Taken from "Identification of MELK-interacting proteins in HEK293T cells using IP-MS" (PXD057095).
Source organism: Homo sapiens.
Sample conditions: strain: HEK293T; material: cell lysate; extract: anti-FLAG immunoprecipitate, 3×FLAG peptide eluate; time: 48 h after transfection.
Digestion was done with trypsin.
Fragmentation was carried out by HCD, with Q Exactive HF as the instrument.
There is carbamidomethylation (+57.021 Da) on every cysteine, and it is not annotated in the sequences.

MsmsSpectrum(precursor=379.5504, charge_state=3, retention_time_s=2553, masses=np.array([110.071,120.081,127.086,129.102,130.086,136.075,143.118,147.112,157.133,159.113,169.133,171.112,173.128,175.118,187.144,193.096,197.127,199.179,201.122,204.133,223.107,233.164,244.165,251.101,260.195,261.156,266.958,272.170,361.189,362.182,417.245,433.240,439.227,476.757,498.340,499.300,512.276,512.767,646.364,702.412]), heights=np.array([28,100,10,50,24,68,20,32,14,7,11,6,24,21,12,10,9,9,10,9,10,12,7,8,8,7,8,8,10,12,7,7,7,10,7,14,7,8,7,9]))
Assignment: ISAYTMPLIK (probable, 95%)
Mods: none
Molecular formula: C53H89N11O14S
Precursor error: -1.5 ppm
Cleavages seen: 7 of 9
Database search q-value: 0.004
From protein: Transmembrane channel-like protein 3 (TMC3, Q7Z5M5)
Termini: one end was not made by the enzyme
Fragment ions: y1 +K (147.112), y2 +I (260.195), y3++ +L (187.144), y6 +TMP (702.412), y7++ +Y (433.240), y9++ +SA (512.276), b2 +IS (201.122), y1-H2O (129.102), y1-NH3 (130.086), a2 (173.128), a3 (244.165), immonium Y (136.075)